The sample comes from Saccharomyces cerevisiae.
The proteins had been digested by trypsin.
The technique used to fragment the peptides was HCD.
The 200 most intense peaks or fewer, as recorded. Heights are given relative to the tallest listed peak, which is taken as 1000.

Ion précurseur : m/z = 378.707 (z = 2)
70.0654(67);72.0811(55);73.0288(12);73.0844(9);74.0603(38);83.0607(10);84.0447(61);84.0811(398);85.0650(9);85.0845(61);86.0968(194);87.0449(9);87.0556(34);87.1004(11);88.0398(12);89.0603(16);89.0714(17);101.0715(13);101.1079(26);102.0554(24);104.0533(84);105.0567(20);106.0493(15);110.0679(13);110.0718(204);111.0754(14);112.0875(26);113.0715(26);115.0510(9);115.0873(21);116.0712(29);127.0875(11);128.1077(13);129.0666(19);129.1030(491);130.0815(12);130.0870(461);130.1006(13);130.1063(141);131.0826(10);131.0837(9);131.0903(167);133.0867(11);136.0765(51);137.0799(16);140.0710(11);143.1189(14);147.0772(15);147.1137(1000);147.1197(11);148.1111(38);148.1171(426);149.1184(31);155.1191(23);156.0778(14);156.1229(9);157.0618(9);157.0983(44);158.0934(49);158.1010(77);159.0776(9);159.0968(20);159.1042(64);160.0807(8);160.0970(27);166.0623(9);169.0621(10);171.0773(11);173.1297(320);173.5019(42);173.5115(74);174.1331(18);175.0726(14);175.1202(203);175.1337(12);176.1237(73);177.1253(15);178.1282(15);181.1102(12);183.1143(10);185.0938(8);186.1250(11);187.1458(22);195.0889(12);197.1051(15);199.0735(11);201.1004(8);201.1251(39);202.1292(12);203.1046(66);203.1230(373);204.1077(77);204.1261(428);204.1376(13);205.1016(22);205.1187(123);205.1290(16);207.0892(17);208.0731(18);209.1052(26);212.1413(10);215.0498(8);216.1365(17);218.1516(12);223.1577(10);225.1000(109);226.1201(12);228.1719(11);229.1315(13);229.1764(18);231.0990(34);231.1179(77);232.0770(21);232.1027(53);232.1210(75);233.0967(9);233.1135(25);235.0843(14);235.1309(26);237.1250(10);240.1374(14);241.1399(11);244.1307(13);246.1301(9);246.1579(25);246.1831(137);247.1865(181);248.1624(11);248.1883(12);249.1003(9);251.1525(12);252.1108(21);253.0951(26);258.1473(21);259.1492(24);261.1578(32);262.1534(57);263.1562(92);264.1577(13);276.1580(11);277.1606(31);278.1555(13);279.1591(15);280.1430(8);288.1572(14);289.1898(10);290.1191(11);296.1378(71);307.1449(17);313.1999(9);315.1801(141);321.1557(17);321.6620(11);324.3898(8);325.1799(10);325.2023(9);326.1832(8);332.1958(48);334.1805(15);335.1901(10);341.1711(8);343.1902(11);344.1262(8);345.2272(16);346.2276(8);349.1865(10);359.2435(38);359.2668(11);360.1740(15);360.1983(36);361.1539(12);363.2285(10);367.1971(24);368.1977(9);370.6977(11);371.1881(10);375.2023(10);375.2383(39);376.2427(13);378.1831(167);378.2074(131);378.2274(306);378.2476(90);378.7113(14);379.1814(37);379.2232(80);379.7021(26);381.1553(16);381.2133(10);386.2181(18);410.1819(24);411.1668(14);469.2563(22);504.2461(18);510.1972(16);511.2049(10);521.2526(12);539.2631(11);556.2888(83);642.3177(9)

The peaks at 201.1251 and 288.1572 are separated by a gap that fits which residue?
For a gap of 87.0321, the match is serine (S), with residue mass 87.0320.

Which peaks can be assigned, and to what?
y1 at 147.1137, y2 at 261.1578, y3 at 332.1958, y4 at 469.2563, y4^2 at 235.1309, y5 at 556.2888, y6^2 at 335.1901, b2 at 201.1251, b3 at 288.1572, y1-H2O at 129.1030, y1-NH3 at 130.0870, y2-NH3 at 244.1307, y5-NH3 at 539.2631, b2-H2O at 183.1143, b4-H2O^2 at 204.1077, a2 at 173.1297, internal-SHA at 296.1378, internal-SHAN at 410.1819, immonium K-NH3 at 84.0811, immonium L/I at 86.0968, immonium N at 87.0556, immonium K at 101.1079, immonium H at 110.0718, immonium K-NH3+i at 85.0845, immonium L/I+i at 87.1004, immonium H+i at 111.0754, a2+i at 174.1331, b2+i at 202.1292

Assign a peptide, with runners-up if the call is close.
SLSHANK (good)

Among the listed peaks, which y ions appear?
y1, y2, y3, y4, y5 and y6.

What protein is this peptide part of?
Nuclear cap-binding protein complex subunit 1 (STO1, P34160), residues 650 to 656.

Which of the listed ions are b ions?
b2 and b3.

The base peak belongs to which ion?
Peak at m/z 147.1137, assigned y1: the last residue (K), charge 1+.